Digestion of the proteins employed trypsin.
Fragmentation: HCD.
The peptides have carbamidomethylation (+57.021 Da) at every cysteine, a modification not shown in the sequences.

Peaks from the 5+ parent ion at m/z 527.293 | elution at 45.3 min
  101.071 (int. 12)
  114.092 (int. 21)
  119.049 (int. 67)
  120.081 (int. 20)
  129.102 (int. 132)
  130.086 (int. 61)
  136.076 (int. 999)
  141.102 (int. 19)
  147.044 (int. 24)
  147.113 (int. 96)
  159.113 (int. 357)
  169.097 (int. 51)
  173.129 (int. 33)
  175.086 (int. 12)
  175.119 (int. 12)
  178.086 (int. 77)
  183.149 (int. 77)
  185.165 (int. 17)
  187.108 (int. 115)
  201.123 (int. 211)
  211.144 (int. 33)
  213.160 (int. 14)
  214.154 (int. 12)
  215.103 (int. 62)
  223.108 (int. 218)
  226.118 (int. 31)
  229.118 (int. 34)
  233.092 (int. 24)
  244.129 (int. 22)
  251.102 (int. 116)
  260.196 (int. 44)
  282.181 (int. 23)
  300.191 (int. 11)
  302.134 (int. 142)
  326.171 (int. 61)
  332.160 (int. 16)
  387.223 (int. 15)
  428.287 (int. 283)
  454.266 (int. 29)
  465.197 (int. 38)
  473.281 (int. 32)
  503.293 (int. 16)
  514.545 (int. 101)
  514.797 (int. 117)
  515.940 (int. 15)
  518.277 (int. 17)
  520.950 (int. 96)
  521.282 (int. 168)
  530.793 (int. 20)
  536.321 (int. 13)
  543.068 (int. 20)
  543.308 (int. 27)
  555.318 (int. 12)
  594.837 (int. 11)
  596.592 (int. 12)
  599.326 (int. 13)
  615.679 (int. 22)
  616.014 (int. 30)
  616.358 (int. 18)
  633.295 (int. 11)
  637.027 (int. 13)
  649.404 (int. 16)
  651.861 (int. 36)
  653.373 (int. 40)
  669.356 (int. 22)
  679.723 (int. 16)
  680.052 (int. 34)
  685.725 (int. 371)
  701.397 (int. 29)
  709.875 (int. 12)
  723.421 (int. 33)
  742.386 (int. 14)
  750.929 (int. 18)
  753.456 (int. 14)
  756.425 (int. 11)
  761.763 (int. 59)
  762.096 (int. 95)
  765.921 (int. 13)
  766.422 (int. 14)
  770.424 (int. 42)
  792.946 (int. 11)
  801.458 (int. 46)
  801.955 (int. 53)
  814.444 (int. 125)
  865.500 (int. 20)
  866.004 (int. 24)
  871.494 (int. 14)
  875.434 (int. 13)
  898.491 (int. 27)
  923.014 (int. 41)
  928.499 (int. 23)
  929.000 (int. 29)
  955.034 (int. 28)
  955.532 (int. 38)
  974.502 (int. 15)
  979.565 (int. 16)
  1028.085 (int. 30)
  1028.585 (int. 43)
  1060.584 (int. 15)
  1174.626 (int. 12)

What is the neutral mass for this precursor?
It comes to 2631.429 Da, via (m/z − 1.00728) × 5.

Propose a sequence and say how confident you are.
YSVDIPLDKTVVNKDVFRDPALK [confident]

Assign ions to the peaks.
120.081 imm(F), 129.102 y1-H2O, 130.086 y1-NH3, 136.076 imm(Y), 141.102 internal PA-CO, 147.113 y1, 159.113 internal SV-CO, 169.097 internal PA, 173.129 internal TV-CO, 183.149 internal IP-CO, 187.108 internal SV, 201.123 internal TV, 211.144 internal IP, 215.103 internal VD, 223.108 a2, 229.118 internal DI, 233.092 b2-H2O, 244.129 internal DK, 251.102 b2, 260.196 y2, 282.181 internal PAL, 300.191 internal TVV, 302.134 internal SVD, 326.171 internal DIP, 332.160 b3-H2O, 428.287 y4, 454.266 internal PLDK, 465.197 b4, 473.281 y8++, 530.793 y9++, 543.308 y5, 594.837 y10++, 615.679 y16+++, 616.014 y16+++ M+1, 651.861 y11++, 653.373 y17+++, 685.725 y18+++, 701.397 y12++, 723.421 y19+++, 750.929 y13++, 761.763 y20+++, 762.096 y20+++ M+1, 792.946 y14-NH3++, 801.458 y14++, 801.955 y14++ M+1, 865.500 y15++, 866.004 y15++ M+1, 923.014 y16++, 979.565 y17++, 1028.085 y18++, 1028.585 y18++ M+1, 1060.584 y9